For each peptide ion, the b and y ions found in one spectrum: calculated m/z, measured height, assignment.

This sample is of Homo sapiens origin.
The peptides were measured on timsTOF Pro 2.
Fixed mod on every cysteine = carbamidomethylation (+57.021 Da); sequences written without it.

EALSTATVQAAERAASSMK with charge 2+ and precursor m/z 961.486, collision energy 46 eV
1) 365.185 = 10000 "y3"
2) 523.254 = 3333 "y5"
3) 674.336 = 4961 "b7"
4) 950.472 = 6357 "y9"
5) 972.500 = 4651 "b10"
6) 1021.510 = 2404 "y10"
7) 1149.568 = 3489 "y11"
8) 1248.636 = 3022 "y12"
9) 1349.684 = 4341 "y13"
10) 1399.718 = 3257 "b14"

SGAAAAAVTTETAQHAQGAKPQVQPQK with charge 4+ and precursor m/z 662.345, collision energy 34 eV
1) 216.098 = 3745 "b3"
2) 275.171 = 4531 "y2"
3) 287.135 = 4756 "b4"
4) 358.172 = 5430 "b5"
5) 372.224 = 4458 "y3"
6) 412.735 = 3708 "y7 2+"
7) 429.209 = 4458 "b6"
8) 500.246 = 1835 "b7"
9) 500.283 = 3372 "y4"
10) 540.812 = 1947 "y10 2+"
11) 599.315 = 5171 "b8"
12) 599.351 = 2771 "y5"
13) 604.841 = 3220 "y11 2+"
14) 640.359 = 3108 "y12 2+"
15) 708.889 = 4570 "y13 2+"
16) 727.410 = 4082 "y6"
17) 772.918 = 5845 "y14 2+"
18) 808.437 = 1573 "y15 2+"
19) 824.462 = 2659 "y7"
20) 858.961 = 4719 "y16 2+"
21) 923.482 = 4119 "y17 2+"
22) 974.006 = 2247 "y18 2+"
23) 1024.511 = 3521 "b22 2+"
24) 1024.530 = 10000 "y19 2+"
25) 1074.046 = 3745 "b23 2+"
26) 1074.064 = 3445 "y20 2+"
27) 1109.582 = 5171 "y21 2+"
28) 1279.712 = 3333 "y12"

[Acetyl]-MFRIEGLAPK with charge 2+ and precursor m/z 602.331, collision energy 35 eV
1) 244.166 = 10000 "y2"
2) 315.203 = 4094 "y3"
3) 477.228 = 3538 "b3"
4) 485.308 = 585 "y5"
5) 590.312 = 3127 "b4"
6) 614.351 = 3215 "y6"
7) 719.354 = 3013 "b5"
8) 727.435 = 2485 "y7"
9) 776.376 = 9678 "b6"
10) 889.460 = 5586 "b7"
11) 960.497 = 5059 "b8"

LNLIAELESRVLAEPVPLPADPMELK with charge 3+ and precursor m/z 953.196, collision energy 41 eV
1) 228.134 = 4612 "b2"
2) 341.218 = 6357 "b3"
3) 450.728 = 3689 "y8 2+"
4) 454.302 = 7622 "b4"
5) 525.340 = 3010 "b5"
6) 555.797 = 10000 "y10 2+"
7) 570.325 = 6118 "b10 2+"
8) 617.333 = 4661 "y5"
9) 619.859 = 6895 "b11 2+"
10) 653.857 = 5776 "y12 2+"
11) 711.919 = 4951 "b13 2+"
12) 767.466 = 5581 "b7"
13) 776.441 = 5000 "b14 2+"
14) 810.439 = 1068 "y15 2+"
15) 824.967 = 3738 "b15 2+"
16) 874.501 = 1116 "b16 2+"
17) 896.509 = 2087 "b8"
18) 900.450 = 4272 "y8"
19) 981.540 = 5776 "y18 2+"
20) 983.541 = 3979 "b9"
21) 1013.534 = 1505 "y9"
22) 1046.061 = 5098 "y19 2+"
23) 1102.603 = 5000 "y20 2+"
24) 1110.586 = 7671 "y10"
25) 1139.642 = 3542 "b10"
26) 1202.643 = 4563 "y22 2+"
27) 1209.655 = 2379 "y11"
28) 1238.710 = 2136 "b11"
29) 1306.708 = 7573 "y12"
30) 1315.727 = 3203 "y24 2+"
31) 1351.794 = 4077 "b12"
32) 1422.832 = 1844 "b13"
33) 1435.750 = 3350 "y13"
34) 1551.874 = 5146 "b14"

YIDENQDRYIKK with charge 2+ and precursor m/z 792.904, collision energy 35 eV
1) 275.208 = 10000 "y2"
2) 521.224 = 5620 "b4"
3) 707.456 = 5205 "y5"
4) 878.353 = 8594 "b7"
5) 1308.654 = 826 "y10"
6) 1310.601 = 5454 "b10"
7) 1438.696 = 5537 "b11"

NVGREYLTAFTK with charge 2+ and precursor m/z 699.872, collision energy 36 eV
1) 395.229 = 4482 "y3"
2) 427.241 = 7793 "b4"
3) 466.266 = 8071 "y4"
4) 556.284 = 6895 "b5"
5) 567.314 = 6274 "y5"
6) 832.431 = 4690 "b7"
7) 933.479 = 5239 "b8"
8) 1004.516 = 10000 "b9"
9) 1151.584 = 9448 "b10"

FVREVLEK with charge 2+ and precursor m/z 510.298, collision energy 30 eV
1) 276.155 = 3113 "y2"
2) 389.239 = 4863 "y3"
3) 403.245 = 3269 "b3"
4) 488.308 = 2451 "y4"
5) 532.288 = 3269 "b4"
6) 617.350 = 1907 "y5"
7) 631.356 = 5527 "b5"
8) 744.440 = 7432 "b6"
9) 773.452 = 2296 "y6"
10) 872.520 = 1907 "y7"
11) 873.483 = 10000 "b7"